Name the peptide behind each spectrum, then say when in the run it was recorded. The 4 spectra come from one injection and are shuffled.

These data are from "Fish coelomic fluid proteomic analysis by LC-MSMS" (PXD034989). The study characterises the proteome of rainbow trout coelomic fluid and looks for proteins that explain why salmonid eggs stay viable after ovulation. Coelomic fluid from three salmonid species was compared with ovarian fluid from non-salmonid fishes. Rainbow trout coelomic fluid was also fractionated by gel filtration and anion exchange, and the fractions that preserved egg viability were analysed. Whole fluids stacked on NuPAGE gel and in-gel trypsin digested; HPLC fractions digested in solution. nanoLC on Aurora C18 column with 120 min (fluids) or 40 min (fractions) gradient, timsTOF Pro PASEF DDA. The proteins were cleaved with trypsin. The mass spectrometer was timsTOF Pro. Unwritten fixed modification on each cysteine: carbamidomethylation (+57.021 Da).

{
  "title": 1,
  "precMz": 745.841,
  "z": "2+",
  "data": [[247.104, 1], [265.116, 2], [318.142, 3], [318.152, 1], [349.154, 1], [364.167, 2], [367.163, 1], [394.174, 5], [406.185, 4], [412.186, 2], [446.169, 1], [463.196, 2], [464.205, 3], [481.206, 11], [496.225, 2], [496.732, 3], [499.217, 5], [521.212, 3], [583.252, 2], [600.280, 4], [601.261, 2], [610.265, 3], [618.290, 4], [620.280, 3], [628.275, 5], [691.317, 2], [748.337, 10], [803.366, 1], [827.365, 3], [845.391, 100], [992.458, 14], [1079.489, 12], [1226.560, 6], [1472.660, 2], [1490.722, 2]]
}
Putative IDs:
  YTFSFPGAVDACR, 99%
Peak annotations: 247.104 = b2-H2O | 265.116 = b2 | 394.174 = b3-H2O | 406.185 = y3 | 412.186 = b3 | 446.169 = int VDAC | 481.206 = b4-H2O | 496.732 = y9^2 | 499.217 = b4 | 521.212 = y4 | 620.280 = y5 | 628.275 = b5-H2O | 691.317 = y6 | 748.337 = y7 | 845.391 = y8 | 992.458 = y9 | 1079.489 = y10 | 1226.560 = y11
Elution time: 66.6 minutes

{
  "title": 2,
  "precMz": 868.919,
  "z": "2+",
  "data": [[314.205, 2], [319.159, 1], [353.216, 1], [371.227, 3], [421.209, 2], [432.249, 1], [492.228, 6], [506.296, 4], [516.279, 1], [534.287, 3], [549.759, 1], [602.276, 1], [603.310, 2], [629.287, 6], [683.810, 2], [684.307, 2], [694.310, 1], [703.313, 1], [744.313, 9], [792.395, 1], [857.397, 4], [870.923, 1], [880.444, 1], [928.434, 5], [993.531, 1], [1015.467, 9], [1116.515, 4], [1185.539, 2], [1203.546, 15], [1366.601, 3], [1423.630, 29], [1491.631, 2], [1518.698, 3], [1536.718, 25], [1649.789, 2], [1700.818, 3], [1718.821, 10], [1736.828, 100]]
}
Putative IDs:
  SLLGYSTSALDHTEDK, 99%
Peak annotations: 314.205 = b3 | 353.216 = b4-H2O | 371.227 = b4 | 421.209 = int LGYS | 492.228 = y4 | 506.296 = a5 | 516.279 = b5-H2O | 534.287 = b5 | 549.759 = y10-H2O^2 | 602.276 = y11^2 | 603.310 = b6-H2O | 629.287 = y5 | 683.810 = y12^2 | 684.307 = y12^2 M+1 | 703.313 = y13-H2O^2 | 744.313 = y6 | 857.397 = y7 | 880.444 = b9 | 928.434 = y8 | 993.531 = b10 | 1015.467 = y9 | 1116.515 = y10 | 1185.539 = y11-H2O | 1203.546 = y11 | 1366.601 = y12 | 1423.630 = y13 | 1518.698 = y14-H2O | 1536.718 = y14 | 1649.789 = y15 | 1736.828 = prec
Elution time: 50.2 minutes

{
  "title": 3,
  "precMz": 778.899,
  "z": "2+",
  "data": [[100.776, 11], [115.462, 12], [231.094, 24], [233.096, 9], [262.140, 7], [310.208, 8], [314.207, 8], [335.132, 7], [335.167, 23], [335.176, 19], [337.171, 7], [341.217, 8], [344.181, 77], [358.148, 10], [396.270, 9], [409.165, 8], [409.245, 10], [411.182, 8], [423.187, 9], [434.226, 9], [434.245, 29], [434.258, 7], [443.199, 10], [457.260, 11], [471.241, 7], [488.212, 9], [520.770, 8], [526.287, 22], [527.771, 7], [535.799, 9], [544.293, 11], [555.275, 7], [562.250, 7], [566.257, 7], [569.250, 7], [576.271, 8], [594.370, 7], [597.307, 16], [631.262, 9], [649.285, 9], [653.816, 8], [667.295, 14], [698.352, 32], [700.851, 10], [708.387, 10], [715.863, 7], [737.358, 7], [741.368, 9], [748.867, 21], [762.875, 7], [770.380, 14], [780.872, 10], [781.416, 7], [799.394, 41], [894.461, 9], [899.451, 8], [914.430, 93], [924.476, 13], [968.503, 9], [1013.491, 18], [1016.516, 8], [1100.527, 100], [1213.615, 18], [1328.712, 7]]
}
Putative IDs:
  TELLSVDTTYVGMK, 99%
Peak annotations: 231.094 = b2 | 314.207 = int LLS | 335.176 = y3 | 344.181 = b3 | 434.245 = y4 | 457.260 = b4 | 526.287 = b5-H2O | 544.293 = b5 | 597.307 = y5 | 698.352 = y6 | 770.380 = prec-NH3^2 | 799.394 = y7 | 914.430 = y8 | 1013.491 = y9 | 1100.527 = y10 | 1213.615 = y11
Elution time: 67.8 minutes

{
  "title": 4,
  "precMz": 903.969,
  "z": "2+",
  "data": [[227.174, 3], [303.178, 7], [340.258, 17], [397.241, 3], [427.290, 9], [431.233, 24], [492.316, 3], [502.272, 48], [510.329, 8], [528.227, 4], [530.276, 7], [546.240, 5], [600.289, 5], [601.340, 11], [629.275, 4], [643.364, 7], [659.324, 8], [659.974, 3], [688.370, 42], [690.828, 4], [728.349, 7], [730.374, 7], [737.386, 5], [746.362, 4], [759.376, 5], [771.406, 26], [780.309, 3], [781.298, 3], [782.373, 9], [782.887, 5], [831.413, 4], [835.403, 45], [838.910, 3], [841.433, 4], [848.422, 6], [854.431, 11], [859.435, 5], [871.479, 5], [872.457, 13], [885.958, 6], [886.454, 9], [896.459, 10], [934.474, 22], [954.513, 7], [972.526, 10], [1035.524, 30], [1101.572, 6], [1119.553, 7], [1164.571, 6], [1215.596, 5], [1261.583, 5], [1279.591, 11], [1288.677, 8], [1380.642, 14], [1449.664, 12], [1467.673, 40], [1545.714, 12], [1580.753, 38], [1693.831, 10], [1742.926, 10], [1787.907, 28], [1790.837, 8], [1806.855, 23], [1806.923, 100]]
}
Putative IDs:
  IILSTDETVM[Oxidation]SVAQQR, 99%
Peak annotations: 227.174 = b2 | 303.178 = y2 | 340.258 = b3 | 427.290 = b4 | 431.233 = y3 | 502.272 = y4 | 510.329 = b5-H2O | 601.340 = y5 | 643.364 = b6 | 688.370 = y6 | 690.828 = y12^2 | 771.406 = y7-CH4SO | 782.373 = y14-NH3^2 | 835.403 = y7 | 838.910 = y15-NH3^2 | 934.474 = y8 | 954.513 = b9-H2O | 972.526 = b9 | 1035.524 = y9 | 1119.553 = b10 | 1164.571 = y10 | 1215.596 = y11-CH4SO | 1261.583 = y11-H2O | 1279.591 = y11 | 1380.642 = y12 | 1449.664 = y13-H2O | 1467.673 = y13 | 1580.753 = y14 | 1693.831 = y15 | 1806.923 = prec
Elution time: 54.2 minutes